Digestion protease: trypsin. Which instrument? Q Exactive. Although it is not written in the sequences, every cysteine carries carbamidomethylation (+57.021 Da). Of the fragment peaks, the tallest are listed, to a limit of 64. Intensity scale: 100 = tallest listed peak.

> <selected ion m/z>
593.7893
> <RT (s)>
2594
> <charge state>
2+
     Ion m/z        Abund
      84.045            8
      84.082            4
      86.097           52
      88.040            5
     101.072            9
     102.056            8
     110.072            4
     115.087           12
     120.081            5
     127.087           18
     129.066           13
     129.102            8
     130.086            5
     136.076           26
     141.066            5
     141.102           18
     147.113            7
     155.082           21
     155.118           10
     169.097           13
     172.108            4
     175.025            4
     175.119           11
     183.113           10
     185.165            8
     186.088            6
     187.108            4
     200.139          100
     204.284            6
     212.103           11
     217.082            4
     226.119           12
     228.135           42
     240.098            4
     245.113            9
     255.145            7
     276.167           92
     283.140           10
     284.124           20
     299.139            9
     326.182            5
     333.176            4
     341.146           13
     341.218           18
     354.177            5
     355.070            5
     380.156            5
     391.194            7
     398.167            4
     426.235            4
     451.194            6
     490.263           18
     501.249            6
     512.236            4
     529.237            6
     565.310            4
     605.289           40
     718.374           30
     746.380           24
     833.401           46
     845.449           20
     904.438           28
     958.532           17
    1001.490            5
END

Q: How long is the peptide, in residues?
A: 12 residues.

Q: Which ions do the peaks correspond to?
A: {"86.10": "immonium L/I", "88.04": "immonium D", "101.07": "a2", "127.09": "GP-CO internal", "129.07": "b2", "141.10": "PA-CO internal", "155.08": "GP internal", "169.10": "PA internal", "175.12": "y1", "186.09": "b3", "212.10": "GGP internal", "217.08": "DT internal", "226.12": "GPA internal", "255.15": "a4", "276.17": "y2", "283.14": "b4", "284.12": "PAD internal", "326.18": "a5", "341.15": "GPAD internal", "354.18": "b5", "391.19": "y3", "451.19": "b6-H2O", "490.26": "y4", "501.25": "y9++", "512.24": "PADID internal", "605.29": "y5", "718.37": "y6", "833.40": "y7", "904.44": "y8", "1001.49": "y9"}

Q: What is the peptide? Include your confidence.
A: AGGPADIDVDTR 0.99

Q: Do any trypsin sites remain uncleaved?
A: No.